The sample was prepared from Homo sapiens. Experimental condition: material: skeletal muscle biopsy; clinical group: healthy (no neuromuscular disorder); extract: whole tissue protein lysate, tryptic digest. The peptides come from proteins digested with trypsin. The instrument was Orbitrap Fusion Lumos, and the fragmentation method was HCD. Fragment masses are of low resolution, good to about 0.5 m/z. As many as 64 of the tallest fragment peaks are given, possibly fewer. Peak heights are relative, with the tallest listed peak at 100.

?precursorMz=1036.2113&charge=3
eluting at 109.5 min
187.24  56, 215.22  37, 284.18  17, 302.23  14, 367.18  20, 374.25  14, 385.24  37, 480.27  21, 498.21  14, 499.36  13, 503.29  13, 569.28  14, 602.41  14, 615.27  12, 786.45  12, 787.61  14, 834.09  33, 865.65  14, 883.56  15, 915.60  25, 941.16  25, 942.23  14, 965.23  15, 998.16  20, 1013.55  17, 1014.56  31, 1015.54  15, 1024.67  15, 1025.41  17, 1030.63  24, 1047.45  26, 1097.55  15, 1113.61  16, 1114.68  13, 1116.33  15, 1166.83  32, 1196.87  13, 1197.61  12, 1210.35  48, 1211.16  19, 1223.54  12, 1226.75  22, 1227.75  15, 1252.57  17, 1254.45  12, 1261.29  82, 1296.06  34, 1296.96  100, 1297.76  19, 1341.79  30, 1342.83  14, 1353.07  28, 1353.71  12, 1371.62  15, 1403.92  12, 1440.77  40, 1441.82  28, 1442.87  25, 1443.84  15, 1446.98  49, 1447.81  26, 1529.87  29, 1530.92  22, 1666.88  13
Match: TLSTIATSTDAASVVHSTDLVVEAIVENLK with a sodium ion in place of a proton (+21.982 Da); the site is not settled - 90%
Protein match: Hydroxyacyl-coenzyme A dehydrogenase, mitochondrial (HADH, Q16836) | Position in protein: 96-125 | Species: Homo sapiens | Precursor neutral mass: 3105.612 Da
Interpreted peaks:
187.24  56 "a2", 215.22  37 "b2", 284.18  17 "b3-H2O", 302.23  14 "b3", 367.18  20 "unknown", 374.25  14 "y3", 385.24  37 "b4-H2O", 480.27  21 "unknown", 498.21  14 "unknown", 499.36  13 "unknown", 503.29  13 "y4", 569.28  14 "unknown", 602.41  14 "y5", 615.27  12 "unknown", 786.45  12 "y7", 787.61  14 "unknown", 834.09  33 "y15^2", 865.65  14 "unknown", 883.56  15 "y16^2 or b18^2", 915.60  25 "y8", 941.16  25 "b19^2", 942.23  14 "unknown", 965.23  15 "y28^3", 998.16  20 "unknown", 1013.55  17 "b10", 1014.56  31 "y9", 1015.54  15 "y9+i", 1024.67  15 "unknown", 1025.41  17 "unknown", 1030.63  24 "prec-H2O^3", 1047.45  26 "b21^2 or y20^2", 1097.55  15 "unknown", 1113.61  16 "y10", 1114.68  13 "y10+i", 1116.33  15 "y21^2", 1166.83  32 "y22^2", 1196.87  13 "b24^2", 1197.61  12 "unknown", 1210.35  48 "y23^2", 1211.16  19 "unknown", 1223.54  12 "unknown", 1226.75  22 "y11", 1227.75  15 "y11+i", 1252.57  17 "unknown", 1254.45  12 "unknown", 1261.29  82 "unknown", 1296.06  34 "y25^2", 1296.96  100 "unknown", 1297.76  19 "unknown", 1341.79  30 "y12", 1342.83  14 "y12+i", 1353.07  28 "y26^2", 1353.71  12 "unknown", 1371.62  15 "unknown", 1403.92  12 "unknown", 1440.77  40 "b15", 1441.82  28 "b15+i", 1442.87  25 "y13", 1443.84  15 "y13+i", 1446.98  49 "y28^2", 1447.81  26 "unknown", 1529.87  29 "y14", 1530.92  22 "y14+i", 1666.88  13 "y15"